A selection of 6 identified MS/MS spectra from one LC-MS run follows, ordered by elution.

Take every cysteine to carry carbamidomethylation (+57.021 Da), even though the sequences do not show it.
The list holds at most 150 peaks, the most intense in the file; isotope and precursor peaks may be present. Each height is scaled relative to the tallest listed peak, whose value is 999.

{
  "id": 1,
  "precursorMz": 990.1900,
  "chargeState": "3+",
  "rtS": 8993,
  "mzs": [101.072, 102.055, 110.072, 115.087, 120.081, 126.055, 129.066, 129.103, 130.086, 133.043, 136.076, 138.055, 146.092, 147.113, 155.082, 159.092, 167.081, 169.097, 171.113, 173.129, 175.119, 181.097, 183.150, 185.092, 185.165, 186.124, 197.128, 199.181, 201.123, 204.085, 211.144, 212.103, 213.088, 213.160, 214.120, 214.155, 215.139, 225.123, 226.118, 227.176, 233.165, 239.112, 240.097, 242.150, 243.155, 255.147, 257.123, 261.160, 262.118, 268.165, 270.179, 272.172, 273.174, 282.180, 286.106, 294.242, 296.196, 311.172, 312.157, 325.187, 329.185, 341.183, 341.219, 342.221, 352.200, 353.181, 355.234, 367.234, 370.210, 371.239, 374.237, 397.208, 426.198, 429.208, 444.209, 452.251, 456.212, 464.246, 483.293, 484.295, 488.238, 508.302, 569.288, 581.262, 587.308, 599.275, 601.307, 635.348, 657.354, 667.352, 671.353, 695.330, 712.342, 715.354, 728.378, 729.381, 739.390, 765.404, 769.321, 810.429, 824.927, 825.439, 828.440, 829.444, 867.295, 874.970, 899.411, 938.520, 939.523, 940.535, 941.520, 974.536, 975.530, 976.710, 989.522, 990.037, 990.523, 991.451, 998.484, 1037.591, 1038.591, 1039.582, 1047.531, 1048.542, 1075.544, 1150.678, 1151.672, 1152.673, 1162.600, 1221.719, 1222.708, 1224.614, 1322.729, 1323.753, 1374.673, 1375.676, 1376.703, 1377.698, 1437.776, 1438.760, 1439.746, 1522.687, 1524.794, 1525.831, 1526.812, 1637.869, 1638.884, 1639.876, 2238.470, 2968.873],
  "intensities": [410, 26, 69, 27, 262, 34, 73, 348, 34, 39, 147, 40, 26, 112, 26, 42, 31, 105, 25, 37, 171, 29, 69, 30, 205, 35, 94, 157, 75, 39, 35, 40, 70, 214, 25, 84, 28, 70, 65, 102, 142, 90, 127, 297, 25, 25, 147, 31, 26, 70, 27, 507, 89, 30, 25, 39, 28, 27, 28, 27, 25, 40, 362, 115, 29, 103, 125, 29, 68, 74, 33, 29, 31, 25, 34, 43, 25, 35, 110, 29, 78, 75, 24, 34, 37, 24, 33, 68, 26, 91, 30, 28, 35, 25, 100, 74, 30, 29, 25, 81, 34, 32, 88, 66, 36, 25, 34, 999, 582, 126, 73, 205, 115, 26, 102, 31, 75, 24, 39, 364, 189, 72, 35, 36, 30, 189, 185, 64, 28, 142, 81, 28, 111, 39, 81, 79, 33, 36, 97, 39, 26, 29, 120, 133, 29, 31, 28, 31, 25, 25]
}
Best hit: VM[Oxidation]SCEVLRVLQLSDTAIVPIGYHVPR, 0.90
Mass error: -6.5 ppm
Protein's organism: Homo sapiens
Precursor neutral mass: 2967.548 Da
Fragment annotation: 101.072 is Q immonium, 102.055 is E immonium, 110.072 is H immonium, 133.043 is C(cam) immonium, 136.076 is Y immonium, 175.119 is y1, 186.124 is y3^2, 255.147 is y2-17, 268.165 is int PIG, 272.172 is y2, 273.174 is y2 isotope, 341.219 is int VLQ, 342.221 is int VLQ isotope, 355.234 is int LQL, 367.234 is int VPIG, 371.239 is y3, 444.209 is int QLSD, 508.302 is y4, 667.352 is int PIGYHV, 671.353 is y5, 728.378 is y6, 729.381 is y6 isotope, 874.970 is y16-17^2, 938.520 is y8, 939.523 is y8 isotope, 940.535 is y8 2nd isotope, 1037.591 is y9, 1038.591 is y9 isotope, 1150.678 is y10, 1151.672 is y10 isotope, 1152.673 is y10 2nd isotope, 1221.719 is y11, 1437.776 is y13, 1524.794 is y14, 1637.869 is y15, 1638.884 is y15 isotope, 1639.876 is y15 2nd isotope

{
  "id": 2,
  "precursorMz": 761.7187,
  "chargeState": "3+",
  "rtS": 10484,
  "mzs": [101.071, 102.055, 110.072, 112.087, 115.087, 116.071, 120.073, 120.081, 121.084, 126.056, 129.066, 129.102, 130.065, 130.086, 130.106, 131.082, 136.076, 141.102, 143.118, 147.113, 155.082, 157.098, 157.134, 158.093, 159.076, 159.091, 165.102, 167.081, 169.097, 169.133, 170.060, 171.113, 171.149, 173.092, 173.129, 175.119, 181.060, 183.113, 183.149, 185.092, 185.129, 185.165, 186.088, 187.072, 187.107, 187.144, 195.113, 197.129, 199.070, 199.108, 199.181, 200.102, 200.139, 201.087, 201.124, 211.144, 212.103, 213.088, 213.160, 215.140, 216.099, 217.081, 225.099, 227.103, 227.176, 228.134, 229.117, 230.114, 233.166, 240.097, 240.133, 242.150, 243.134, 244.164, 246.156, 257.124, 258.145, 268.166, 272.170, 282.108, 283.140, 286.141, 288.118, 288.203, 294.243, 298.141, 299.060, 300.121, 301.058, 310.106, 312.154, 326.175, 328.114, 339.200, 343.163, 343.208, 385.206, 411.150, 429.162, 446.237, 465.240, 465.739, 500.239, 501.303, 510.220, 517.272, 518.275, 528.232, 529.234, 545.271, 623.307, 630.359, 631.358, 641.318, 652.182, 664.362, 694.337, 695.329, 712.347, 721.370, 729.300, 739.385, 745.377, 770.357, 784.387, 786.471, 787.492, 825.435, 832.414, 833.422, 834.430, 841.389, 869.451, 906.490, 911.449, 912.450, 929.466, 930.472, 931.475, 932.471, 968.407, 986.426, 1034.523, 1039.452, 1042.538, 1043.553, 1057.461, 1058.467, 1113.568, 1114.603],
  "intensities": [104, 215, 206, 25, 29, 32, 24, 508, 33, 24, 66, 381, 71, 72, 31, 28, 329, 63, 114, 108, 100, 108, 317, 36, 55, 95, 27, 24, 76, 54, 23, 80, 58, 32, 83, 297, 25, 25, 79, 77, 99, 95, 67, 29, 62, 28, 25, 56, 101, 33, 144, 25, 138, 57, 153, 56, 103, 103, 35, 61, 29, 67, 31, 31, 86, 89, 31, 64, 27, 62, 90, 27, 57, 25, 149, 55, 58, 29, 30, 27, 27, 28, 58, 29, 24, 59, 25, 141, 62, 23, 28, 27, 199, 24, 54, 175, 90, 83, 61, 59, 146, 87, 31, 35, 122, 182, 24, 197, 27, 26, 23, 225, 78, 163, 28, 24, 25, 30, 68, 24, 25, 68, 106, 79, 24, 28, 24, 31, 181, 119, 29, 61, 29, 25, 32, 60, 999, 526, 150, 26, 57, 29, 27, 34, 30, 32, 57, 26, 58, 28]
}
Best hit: ALPDDTVIESEALPSDIAAEAR, 0.99
Mass error: +2.8 ppm
Protein's organism: Homo sapiens
Precursor neutral mass: 2282.134 Da
Fragment annotation: 102.055 is E immonium, 112.087 is R-17 immonium, 157.134 is a2, 158.093 is y1-17, 175.119 is y1, 185.129 is b2, 246.156 is y2, 282.108 is int PSD-18, 288.118 is int SEA, 300.121 is int PSD, 328.114 is int PDD, 343.163 is int AAEA, 385.206 is int IAAE, 429.162 is int PDDT, 446.237 is y4, 465.240 is y9^2, 465.739 is y9^2 isotope, 500.239 is y5-17, 517.272 is y5, 518.275 is y5 isotope, 528.232 is int PDDTV, 529.234 is int PDDTV isotope, 630.359 is y6, 631.358 is y6 isotope, 641.318 is int PDDTVI, 694.337 is b7-18, 712.347 is b7, 745.377 is y7, 825.435 is b8, 832.414 is y8, 833.422 is y8 isotope, 834.430 is y8 2nd isotope, 911.449 is y9-18, 912.450 is y9-17, 929.466 is y9, 930.472 is y9 isotope, 931.475 is y9 2nd isotope, 932.471 is y9 3rd isotope, 1042.538 is y10, 1113.568 is y11

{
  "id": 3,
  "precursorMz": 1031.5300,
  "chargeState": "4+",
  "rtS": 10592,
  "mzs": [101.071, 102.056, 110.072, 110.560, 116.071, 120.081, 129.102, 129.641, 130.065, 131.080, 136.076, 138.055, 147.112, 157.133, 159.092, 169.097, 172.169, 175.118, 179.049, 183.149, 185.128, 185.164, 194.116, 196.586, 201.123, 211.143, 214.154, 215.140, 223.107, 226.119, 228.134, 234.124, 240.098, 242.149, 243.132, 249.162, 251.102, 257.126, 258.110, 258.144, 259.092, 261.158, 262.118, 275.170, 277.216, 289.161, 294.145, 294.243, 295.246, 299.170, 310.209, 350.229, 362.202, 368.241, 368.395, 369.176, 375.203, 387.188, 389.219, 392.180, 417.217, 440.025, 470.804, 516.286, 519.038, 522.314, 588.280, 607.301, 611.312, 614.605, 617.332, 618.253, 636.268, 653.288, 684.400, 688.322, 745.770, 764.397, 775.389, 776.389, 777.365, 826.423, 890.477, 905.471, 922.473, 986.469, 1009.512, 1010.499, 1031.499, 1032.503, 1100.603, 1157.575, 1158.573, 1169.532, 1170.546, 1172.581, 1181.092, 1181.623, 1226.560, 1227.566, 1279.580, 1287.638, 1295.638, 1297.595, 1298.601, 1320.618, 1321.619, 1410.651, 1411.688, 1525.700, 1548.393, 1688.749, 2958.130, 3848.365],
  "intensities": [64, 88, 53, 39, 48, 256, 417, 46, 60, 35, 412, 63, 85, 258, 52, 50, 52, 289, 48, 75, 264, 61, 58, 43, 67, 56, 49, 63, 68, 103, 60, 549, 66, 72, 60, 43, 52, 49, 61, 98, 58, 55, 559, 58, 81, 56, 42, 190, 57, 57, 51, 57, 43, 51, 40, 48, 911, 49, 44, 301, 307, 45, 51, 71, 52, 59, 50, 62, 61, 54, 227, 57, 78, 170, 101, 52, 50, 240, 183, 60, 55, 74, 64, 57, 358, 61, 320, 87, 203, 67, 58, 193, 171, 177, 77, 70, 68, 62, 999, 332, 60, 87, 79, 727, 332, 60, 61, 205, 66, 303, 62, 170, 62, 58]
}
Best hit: [Acetyl]-GAQFHPEVGLTENGKVILKNFLYDIAGCSGTFTVQNR, 0.90
Mass error: +6.7 ppm
Protein's organism: Homo sapiens
Precursor neutral mass: 4122.091 Da
Fragment annotation: 101.071 is Q immonium, 102.056 is E immonium, 110.072 is H immonium, 120.081 is F immonium, 136.076 is Y immonium, 175.118 is y1, 242.149 is int IAG, 289.161 is y2, 375.203 is int NFL, 392.180 is int LYD, 417.217 is y3, 516.286 is y4, 617.332 is y5, 764.397 is y6, 922.473 is y8, 1009.512 is y9, 1169.532 is y10, 1226.560 is y11, 1227.566 is y11 isotope, 1279.580 is y12-18, 1297.595 is y12, 1298.601 is y12 isotope, 1410.651 is y13, 1525.700 is y14, 1688.749 is y15

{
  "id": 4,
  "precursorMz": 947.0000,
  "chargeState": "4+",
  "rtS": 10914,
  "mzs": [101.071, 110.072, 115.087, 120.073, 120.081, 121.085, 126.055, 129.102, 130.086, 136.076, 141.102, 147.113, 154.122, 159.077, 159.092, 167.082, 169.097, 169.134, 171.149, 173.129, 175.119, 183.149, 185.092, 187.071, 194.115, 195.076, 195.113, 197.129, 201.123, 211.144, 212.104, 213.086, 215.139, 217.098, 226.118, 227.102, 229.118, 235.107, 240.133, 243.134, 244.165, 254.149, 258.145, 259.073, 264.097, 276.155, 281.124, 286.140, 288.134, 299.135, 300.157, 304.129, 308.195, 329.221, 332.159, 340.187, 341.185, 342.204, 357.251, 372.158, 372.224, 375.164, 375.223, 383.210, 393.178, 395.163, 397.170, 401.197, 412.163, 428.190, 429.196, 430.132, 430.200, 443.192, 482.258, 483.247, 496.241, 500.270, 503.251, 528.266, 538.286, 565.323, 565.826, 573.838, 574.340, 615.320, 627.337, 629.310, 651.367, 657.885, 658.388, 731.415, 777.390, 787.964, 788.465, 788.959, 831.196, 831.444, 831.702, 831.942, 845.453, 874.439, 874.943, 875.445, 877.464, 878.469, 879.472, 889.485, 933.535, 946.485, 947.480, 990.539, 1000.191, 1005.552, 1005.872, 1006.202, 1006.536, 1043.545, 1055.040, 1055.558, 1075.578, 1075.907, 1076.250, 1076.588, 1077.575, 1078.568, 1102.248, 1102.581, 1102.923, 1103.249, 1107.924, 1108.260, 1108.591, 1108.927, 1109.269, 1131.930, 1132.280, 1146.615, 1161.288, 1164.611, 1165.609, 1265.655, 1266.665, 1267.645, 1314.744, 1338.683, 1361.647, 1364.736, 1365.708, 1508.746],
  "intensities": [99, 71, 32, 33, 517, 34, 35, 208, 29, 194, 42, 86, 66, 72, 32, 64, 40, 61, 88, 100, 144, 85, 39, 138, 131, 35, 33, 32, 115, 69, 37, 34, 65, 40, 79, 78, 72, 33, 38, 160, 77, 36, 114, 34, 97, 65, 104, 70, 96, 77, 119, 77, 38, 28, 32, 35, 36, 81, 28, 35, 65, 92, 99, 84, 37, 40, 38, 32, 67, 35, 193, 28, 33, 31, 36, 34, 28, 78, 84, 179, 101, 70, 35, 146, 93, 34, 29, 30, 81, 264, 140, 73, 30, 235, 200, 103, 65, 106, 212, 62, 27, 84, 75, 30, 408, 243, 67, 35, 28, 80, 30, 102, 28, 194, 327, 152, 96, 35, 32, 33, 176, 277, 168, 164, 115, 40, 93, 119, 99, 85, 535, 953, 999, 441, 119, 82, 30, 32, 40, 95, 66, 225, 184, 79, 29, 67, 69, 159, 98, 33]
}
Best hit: ASFSAPPIPSRPGPQSVFANSDLFPAPPQIPSRPVR, 0.90
Mass error: -3.7 ppm
Protein's organism: Homo sapiens
Precursor neutral mass: 3783.971 Da
Fragment annotation: 101.071 is Q immonium, 120.081 is F immonium, 121.085 is F immonium isotope, 159.077 is b2, 175.119 is y1, 288.134 is b3-18, 308.195 is int PPI, 375.164 is b4-18, 393.178 is b4, 565.323 is y10-17^2, 565.826 is y10-17^2 isotope, 573.838 is y10^2, 574.340 is y10^2 isotope, 657.885 is y12^2, 658.388 is y12^2 isotope, 731.415 is y13^2, 787.964 is y14^2, 788.465 is y14^2 isotope, 1005.552 is y28^3, 1075.578 is y30^3, 1075.907 is y30^3 isotope, 1076.250 is y30^3 2nd isotope, 1076.588 is y30^3 3rd isotope, 1107.924 is y31^3, 1108.260 is y31^3 isotope, 1108.591 is y31^3 2nd isotope, 1108.927 is y31^3 3rd isotope, 1265.655 is b13, 1266.665 is b13 isotope, 1314.744 is y12

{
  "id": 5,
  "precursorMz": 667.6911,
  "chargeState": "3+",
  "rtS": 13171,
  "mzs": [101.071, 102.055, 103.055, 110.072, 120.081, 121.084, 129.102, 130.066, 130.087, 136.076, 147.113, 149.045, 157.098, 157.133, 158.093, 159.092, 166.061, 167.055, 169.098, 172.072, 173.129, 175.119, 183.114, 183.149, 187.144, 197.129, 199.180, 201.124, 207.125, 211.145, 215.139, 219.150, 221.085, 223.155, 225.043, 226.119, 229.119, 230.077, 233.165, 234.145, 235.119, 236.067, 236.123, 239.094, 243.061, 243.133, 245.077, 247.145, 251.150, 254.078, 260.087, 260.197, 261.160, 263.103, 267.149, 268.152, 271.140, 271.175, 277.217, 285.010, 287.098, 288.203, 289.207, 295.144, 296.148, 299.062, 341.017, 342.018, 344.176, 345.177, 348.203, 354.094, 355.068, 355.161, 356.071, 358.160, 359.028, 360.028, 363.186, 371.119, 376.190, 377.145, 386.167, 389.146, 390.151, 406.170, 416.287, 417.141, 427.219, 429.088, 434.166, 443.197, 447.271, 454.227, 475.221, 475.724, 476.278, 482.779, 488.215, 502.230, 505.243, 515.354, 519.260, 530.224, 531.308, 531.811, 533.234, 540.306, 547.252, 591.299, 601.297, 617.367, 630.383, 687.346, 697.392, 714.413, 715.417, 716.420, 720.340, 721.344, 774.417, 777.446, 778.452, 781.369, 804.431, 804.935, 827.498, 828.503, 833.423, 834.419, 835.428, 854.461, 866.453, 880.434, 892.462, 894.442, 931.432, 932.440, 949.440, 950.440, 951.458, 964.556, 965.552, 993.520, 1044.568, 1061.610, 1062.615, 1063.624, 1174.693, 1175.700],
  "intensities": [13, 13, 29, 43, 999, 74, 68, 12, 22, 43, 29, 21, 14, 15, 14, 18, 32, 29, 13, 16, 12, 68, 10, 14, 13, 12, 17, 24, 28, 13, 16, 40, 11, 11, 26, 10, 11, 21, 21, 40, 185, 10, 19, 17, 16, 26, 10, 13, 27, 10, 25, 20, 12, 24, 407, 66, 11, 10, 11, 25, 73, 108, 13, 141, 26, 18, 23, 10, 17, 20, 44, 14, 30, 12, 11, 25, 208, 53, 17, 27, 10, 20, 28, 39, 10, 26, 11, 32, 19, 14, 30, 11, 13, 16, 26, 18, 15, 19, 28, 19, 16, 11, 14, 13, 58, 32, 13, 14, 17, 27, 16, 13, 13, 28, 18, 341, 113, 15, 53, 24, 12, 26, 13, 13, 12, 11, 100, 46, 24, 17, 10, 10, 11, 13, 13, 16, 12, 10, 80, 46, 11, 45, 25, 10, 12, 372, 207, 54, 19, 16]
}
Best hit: FFVGNDFLPHLPSLEIR, 0.99
Mass error: -0.3 ppm
Protein's organism: Homo sapiens
Precursor neutral mass: 2000.051 Da
Fragment annotation: 102.055 is E immonium, 110.072 is H immonium, 120.081 is F immonium, 121.084 is F immonium isotope, 129.102 is int VG-28, 157.098 is int VG, 158.093 is y1-17, 172.072 is int GN, 173.129 is int SL-28, 175.119 is y1, 183.114 is int SL-18, 183.149 is int LP-28, 201.124 is int SL, 207.125 is int PH-28, 211.145 is int LP, 215.139 is int LE-28, 219.150 is int FV-28, 223.155 is int HL-28, 230.077 is int ND, 233.165 is int FL-28, 235.119 is int PH, 236.123 is int PH isotope, 243.133 is int LE, 247.145 is int FV, 251.150 is int HL, 261.160 is int FL, 263.103 is int DF, 267.149 is a2, 268.152 is a2 isotope, 271.140 is int VGN, 271.175 is y2-17, 287.098 is int GND, 288.203 is y2, 289.207 is y2 isotope, 295.144 is b2, 296.148 is b2 isotope, 348.203 is int LPH, 377.145 is int NDF, 386.167 is int VGND, 427.219 is int PSLE, 434.166 is int GNDF, 482.779 is y8^2, 531.308 is y9^2, 531.811 is y9^2 isotope, 540.306 is int PSLEI, 617.367 is y5, 697.392 is y6-17, 714.413 is y6, 715.417 is y6 isotope, 716.420 is y6 2nd isotope, 804.431 is y14^2, 804.935 is y14^2 isotope, 827.498 is y7, 828.503 is y7 isotope, 964.556 is y8, 965.552 is y8 isotope, 1061.610 is y9, 1062.615 is y9 isotope, 1063.624 is y9 2nd isotope, 1174.693 is y10, 1175.700 is y10 isotope

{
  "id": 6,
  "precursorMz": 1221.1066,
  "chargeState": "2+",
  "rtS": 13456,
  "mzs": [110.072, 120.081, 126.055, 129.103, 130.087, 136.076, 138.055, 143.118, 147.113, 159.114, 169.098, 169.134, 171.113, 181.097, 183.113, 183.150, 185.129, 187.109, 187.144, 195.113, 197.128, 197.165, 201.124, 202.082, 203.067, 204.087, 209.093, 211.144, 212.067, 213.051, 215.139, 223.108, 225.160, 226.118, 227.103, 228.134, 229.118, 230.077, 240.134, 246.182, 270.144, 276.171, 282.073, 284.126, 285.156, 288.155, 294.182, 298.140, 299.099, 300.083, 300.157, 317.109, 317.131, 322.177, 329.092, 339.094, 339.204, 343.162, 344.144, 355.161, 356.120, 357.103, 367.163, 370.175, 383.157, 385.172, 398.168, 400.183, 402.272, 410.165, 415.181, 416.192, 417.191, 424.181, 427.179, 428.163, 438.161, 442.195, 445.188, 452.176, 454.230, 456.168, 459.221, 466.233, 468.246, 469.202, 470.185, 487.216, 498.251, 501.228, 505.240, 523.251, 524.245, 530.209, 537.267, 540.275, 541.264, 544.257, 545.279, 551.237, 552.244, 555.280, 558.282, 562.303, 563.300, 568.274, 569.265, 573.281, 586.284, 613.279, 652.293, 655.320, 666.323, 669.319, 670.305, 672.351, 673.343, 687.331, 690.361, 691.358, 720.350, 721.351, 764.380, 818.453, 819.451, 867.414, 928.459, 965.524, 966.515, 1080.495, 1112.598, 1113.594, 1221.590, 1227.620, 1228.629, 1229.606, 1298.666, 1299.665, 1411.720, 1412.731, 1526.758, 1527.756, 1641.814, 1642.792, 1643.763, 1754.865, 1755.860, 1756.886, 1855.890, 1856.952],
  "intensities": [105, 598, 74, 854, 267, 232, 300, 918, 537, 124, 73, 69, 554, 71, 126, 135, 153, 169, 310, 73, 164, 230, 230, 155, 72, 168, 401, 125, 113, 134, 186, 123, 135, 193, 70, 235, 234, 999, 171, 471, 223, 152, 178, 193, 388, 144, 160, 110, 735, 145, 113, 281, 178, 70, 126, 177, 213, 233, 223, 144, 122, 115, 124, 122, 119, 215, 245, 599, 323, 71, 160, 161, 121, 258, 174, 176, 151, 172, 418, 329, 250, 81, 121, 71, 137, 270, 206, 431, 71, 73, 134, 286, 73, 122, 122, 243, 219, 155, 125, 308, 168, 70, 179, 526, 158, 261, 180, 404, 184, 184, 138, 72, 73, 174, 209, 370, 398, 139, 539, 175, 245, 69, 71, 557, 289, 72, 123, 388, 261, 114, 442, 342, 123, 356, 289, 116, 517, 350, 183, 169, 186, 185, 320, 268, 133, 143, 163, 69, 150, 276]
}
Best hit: GLNDSVTLDDLADFFKQCGVVK, 0.99
Mass error: +1.7 ppm
Protein's organism: Homo sapiens
Precursor neutral mass: 2440.199 Da
Fragment annotation: 120.081 is F immonium, 129.103 is y1-18, 130.087 is y1-17, 143.118 is a2, 147.113 is y1, 159.114 is int SV-28, 169.098 is int SV-18, 171.113 is b2, 183.113 is int VT-18, 185.129 is int LA, 187.109 is int SV, 187.144 is int TL-28, 197.128 is int TL-18, 201.124 is int VT, 202.082 is int ND-28, 203.067 is int DS, 215.139 is int TL, 228.134 is int LN, 229.118 is int LD, 230.077 is int ND, 246.182 is y2, 270.144 is int SVT-18, 276.171 is int FK, 285.156 is b3, 288.155 is int SVT, 299.099 is int NDS-18, 300.157 is int DLA, 317.109 is int NDS, 317.131 is int CGV, 343.162 is int LND, 344.144 is int LDD, 383.157 is b4-17, 400.183 is b4, 402.272 is y4, 415.181 is int DDLA, 417.191 is int KQC, 445.188 is int QCGV, 459.221 is a5, 469.202 is b5-18, 470.185 is b5-17, 487.216 is b5, 545.279 is y5-17, 562.303 is y5, 568.274 is b6-18, 586.284 is b6, 669.319 is b7-18, 670.305 is b7-17, 687.331 is b7, 690.361 is y6, 691.358 is y6 isotope, 818.453 is y7, 819.451 is y7 isotope, 928.459 is y16^2, 965.524 is y8, 1112.598 is y9, 1113.594 is y9 isotope, 1227.620 is y10, 1228.629 is y10 isotope, 1298.666 is y11, 1299.665 is y11 isotope, 1526.758 is y13, 1527.756 is y13 isotope, 1754.865 is y15, 1755.860 is y15 isotope

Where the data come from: The sample material stems from Homo sapiens. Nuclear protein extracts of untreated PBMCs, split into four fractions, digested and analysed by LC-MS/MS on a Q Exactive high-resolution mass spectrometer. MS/MS fragmentation: HCD.